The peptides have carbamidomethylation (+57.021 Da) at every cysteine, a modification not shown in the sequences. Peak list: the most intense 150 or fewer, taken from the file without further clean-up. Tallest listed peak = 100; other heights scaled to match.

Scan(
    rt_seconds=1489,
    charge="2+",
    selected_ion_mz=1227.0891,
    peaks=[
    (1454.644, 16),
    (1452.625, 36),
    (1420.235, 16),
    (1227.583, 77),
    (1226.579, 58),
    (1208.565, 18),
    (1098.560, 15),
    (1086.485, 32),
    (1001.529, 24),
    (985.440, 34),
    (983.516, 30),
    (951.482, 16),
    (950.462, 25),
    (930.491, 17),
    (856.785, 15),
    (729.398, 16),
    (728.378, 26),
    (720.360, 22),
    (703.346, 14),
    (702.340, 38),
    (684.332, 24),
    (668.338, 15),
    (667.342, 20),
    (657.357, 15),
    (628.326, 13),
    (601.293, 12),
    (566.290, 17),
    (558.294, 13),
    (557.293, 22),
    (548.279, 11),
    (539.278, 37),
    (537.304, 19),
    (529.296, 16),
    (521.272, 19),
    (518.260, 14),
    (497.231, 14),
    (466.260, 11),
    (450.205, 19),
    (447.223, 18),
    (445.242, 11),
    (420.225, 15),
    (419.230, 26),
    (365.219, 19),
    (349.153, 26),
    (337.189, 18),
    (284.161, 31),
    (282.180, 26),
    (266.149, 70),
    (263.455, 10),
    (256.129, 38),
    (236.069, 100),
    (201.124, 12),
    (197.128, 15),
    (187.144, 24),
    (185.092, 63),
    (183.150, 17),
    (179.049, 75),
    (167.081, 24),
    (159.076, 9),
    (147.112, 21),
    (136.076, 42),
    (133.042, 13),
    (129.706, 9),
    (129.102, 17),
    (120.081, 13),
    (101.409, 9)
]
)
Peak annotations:
y2 236.07
y1 179.05
PSV-H2O internal 266.15
b2-H2O 185.09
imm Y 136.08
b3-H2O 256.13
b7-H2O 702.34
b6-H2O 539.28
y15 1452.63
PSV internal 284.16
b10-H2O 983.52
y3 349.15
PLA internal 282.18
b10 1001.53
b7 720.36
b6 557.29
y4 450.21
PSVY internal 447.22
b9 930.49
a6 529.30
PV internal 197.13
PSVYPL internal 657.36
b7-H2O+i 703.35
imm C(cam) 133.04
b6+i 558.29
VT internal 201.12
YPLA internal 445.24
GT internal 159.08
Candidates:
- TTAPSVYPLAPVCGGTTGSSVTLGC	90%
PTMs: only the fixed ones
Chemical formula: C104H169N27O37S2
Monoisotopic mass: 2452.1614 Da
Precursor mass error: +0.9 ppm
Intensity explained: 52%
Bond coverage: 8 of 24
Measured neutral mass: 2452.164 Da
Termini: one end was not made by the enzyme

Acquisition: Peptides were generated by digestion with trypsin. Spectra from Q Exactive HF, fragmentation method HCD.